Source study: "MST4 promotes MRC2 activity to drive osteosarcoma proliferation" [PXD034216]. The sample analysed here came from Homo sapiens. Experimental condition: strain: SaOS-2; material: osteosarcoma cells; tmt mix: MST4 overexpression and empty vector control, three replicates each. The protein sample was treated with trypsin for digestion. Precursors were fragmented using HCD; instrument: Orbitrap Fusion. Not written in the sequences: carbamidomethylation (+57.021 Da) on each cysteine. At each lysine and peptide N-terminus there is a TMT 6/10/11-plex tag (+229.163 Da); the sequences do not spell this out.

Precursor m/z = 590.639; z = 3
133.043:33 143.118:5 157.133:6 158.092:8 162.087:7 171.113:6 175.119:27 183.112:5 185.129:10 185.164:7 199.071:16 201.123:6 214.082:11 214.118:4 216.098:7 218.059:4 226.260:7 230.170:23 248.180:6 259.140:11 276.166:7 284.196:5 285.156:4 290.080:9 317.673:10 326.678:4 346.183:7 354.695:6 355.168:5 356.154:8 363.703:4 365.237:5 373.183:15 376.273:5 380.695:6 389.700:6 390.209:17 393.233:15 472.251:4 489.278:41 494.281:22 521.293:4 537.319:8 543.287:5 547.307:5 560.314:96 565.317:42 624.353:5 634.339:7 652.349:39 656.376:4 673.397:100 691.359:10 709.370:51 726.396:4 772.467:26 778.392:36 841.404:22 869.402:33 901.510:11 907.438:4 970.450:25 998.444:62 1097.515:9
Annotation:
y(1) 175.119
y(2) 276.166
y(3) 390.209
y(4) 489.278
y(5) 560.314
y(6) 673.397
y(7) 772.467
y(8) 901.510
b(1) 393.233
b(2) 494.281
b(3) 565.317
b(4) 652.349
b(5) 709.370
b(6) 869.402
b(7) 998.444
b(8) 1097.515
y(1)-NH3 158.092
y(2)-NH3 259.140
y(3)-NH3 373.183
y(4)-NH3 472.251
y(5)-NH3 543.287
y(6)-NH3 656.376
b(3)-H2O 547.307
b(4)-H2O 634.339
b(5)-H2O 691.359
a(1) 365.237
a(3) 537.319
a(4) 624.353
a(6) 841.404
a(7) 970.450
internal AV-CO 143.118
internal IA-CO 157.133
internal AV 171.113
internal IA 185.129
internal VN 214.118
internal NT 216.098
internal GC 218.059
internal VIA 284.196
internal AVN 285.156
internal CE 290.080
imm C(cam) 133.043
tag ion 230.170
Interpretation: YTASGCEVIAVNTR (99%)
Modifications: only the fixed ones; Intensity explained: 83%; Bond coverage: 13 of 13; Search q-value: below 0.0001; Protein: Lysine-specific histone demethylase 1A (KDM1A, O60341); Residues: 595-608; Precursor neutral mass: 1768.895 Da; Order not shown by the fragments: none